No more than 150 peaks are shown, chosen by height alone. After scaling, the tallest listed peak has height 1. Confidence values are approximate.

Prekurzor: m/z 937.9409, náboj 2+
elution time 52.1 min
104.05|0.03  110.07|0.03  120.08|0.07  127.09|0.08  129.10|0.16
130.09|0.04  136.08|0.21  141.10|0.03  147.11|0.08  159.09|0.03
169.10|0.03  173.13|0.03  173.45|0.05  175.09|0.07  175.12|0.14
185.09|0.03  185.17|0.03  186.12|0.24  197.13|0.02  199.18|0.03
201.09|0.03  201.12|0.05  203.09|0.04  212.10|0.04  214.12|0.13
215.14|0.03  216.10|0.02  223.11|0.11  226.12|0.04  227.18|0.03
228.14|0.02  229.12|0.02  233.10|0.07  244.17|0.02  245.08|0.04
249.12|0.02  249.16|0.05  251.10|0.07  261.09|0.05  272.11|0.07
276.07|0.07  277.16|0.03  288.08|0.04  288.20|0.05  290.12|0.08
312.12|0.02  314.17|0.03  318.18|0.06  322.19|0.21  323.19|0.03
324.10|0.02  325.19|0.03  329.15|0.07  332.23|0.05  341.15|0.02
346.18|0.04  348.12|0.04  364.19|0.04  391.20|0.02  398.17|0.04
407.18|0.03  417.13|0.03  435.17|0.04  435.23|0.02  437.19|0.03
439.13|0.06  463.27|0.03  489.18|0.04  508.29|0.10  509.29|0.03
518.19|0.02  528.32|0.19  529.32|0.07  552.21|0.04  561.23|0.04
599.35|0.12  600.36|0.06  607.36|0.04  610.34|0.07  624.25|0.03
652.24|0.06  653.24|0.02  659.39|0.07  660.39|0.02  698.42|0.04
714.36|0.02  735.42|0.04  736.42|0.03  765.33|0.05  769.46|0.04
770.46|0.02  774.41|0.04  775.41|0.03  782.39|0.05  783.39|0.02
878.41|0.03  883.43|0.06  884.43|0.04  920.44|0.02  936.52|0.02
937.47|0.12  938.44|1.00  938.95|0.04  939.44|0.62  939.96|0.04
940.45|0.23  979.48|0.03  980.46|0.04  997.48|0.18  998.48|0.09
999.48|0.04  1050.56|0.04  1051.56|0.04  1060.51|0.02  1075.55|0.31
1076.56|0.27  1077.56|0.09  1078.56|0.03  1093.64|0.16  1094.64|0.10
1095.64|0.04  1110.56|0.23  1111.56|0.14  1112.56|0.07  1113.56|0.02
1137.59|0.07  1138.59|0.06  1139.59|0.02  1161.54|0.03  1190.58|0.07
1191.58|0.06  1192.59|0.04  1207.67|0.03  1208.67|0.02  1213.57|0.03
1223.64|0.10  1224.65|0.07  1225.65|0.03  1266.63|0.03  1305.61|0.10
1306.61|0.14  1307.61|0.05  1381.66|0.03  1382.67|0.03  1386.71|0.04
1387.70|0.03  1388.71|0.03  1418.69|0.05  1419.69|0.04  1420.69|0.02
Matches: {"NVDC[+57.0215]YIINTGDFMGKK": 0.99}
Modifications: carbamidomethylation on C4
Elemental formula: C81H127N21O26S2
Share of listed intensity explained: 27%
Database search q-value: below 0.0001
Precursor neutral mass: 1873.867 Da
Peaks accounted for:
mz,ion
104.05,immonium M
120.08,immonium F
129.10,y1-H2O
130.09,y1-NH3
136.08,immonium Y
147.11,y1
186.12,a2
214.12,b2
312.12,b3-NH3
329.15,b3
332.23,y3
437.19,int(C[+57.0215]YI)
439.13,int(DC[+57.0215]Y)
463.27,y4
489.18,b4
552.21,int(DC[+57.0215]YI)
610.34,y5
624.25,a5
652.24,b5
653.24,b5 13C
765.33,b6
782.39,y7
783.39,y7 13C
878.41,b7
883.43,y8
884.43,y8 13C
980.46,y9-NH3
997.48,y9
998.48,y9 13C
999.48,y9 13C2
1110.56,y10
1111.56,y10 13C
1112.56,y10 13C2
1113.56,y10 13C3
1223.64,y11
1224.65,y11 13C
1225.65,y11 13C2
1386.71,y12
1387.70,y12 13C
1388.71,y12 13C2

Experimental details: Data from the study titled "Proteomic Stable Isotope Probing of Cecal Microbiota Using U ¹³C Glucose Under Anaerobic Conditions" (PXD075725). Protease used: trypsin. Acquisition: HCD on Orbitrap Fusion Lumos.